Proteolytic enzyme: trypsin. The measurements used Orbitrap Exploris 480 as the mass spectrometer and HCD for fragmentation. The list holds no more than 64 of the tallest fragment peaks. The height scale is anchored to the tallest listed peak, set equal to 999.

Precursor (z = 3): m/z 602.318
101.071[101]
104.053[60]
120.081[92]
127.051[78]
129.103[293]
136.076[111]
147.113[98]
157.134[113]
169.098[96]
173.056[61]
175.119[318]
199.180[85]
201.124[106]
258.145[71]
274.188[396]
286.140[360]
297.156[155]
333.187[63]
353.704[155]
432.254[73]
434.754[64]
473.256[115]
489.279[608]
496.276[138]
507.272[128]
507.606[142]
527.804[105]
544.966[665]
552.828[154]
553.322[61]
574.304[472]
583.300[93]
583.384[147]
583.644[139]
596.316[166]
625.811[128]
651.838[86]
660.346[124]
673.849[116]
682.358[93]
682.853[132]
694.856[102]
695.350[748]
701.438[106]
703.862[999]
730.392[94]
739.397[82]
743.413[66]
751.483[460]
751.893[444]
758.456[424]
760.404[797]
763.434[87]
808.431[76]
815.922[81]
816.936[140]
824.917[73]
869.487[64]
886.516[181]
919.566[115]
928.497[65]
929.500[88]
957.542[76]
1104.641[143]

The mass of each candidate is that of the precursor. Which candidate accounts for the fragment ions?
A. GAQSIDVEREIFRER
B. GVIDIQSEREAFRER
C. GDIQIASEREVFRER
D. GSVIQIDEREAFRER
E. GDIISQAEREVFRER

It is E, GDIISQAEREVFRER.

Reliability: 0.99
Peaks accounted for: y1 (175.119), y5(2+) (353.704), y7(2+) (496.276), y9(2+) (596.316), y10(2+) (660.346), y11(2+) (703.862), y12(2+) (760.404), y12(3+) (507.272), y13(3+) (544.966), b2 (173.056), b3 (286.140), b14(2+) (815.922), y10-NH3(2+) (651.838), y11-H2O(2+) (694.856), y11-NH3(2+) (695.350), y12-NH3(2+) (751.893), y13-NH3(2+) (808.431), a3 (258.145), int. IS (201.124), imm. Q (101.071), imm. F (120.081), y12(3+) isotope (507.606)
Probably co-isolated: KLDILPAPAQGVIGVASR/3 at m/z 602.36, with y3 (333.187), y4 (432.254), y5 (489.279), b5 (583.384), y8 (758.456), y9 (886.516), b9 (919.566), b11 (1104.641)